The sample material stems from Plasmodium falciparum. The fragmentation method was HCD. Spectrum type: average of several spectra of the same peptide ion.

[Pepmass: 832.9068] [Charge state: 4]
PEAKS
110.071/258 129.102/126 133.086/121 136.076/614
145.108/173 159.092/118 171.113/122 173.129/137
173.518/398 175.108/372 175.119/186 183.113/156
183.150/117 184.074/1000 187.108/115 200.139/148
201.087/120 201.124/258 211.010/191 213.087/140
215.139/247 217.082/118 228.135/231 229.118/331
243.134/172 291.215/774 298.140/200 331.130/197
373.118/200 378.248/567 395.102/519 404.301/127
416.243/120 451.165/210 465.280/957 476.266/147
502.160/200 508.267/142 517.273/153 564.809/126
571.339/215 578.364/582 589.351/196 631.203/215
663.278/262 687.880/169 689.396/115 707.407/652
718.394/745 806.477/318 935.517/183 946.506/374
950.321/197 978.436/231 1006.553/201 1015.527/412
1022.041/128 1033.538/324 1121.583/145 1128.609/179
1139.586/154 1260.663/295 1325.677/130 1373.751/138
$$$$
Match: [iTRAQ4plex]-LMSIELDSLNIPDC[Carbamidomethyl]EEGFDAEVELSSK[iTRAQ4plex] (very high)
Matched intensity: 62%; Backbone bonds with an ion: 17 of 26; Source protein: Proliferating cell nuclear antigen 1 (PCNA1, P61074); Order not fixed by the main ion series: L1-S3, L6-D7, L9-N10, P12-E16, G17-F18
Assignments: {"intact tag": 145.108, "internal-SI-CO": 173.129, "internal-SI-H2O": 183.113, "internal-LN-CO": 200.139, "internal-AE": 201.087, "internal-SI": 201.124, "internal-PD": 213.087, "internal-IE-CO": 215.139, "internal-LN": 228.135, "internal-LD": 229.118, "internal-IE": 243.134, "y1": 291.215, "internal-PDC[Carbamidomethyl]": 373.118, "y2": 378.248, "y3": 465.280, "b3": 476.266, "internal-PDC[Carbamidomethyl]E": 502.160, "b4-H2O": 571.339, "y4": 578.364, "b4": 589.351, "internal-PDC[Carbamidomethyl]EE": 631.203, "y5-H2O": 689.396, "y5": 707.407, "b5": 718.394, "y6": 806.477, "y7": 935.517, "b7": 946.506, "y16^2": 978.436, "y8": 1006.553, "b8-H2O": 1015.527, "b8": 1033.538, "y9": 1121.583, "b9-H2O": 1128.609, "b10": 1260.663, "y11": 1325.677, "b11": 1373.751}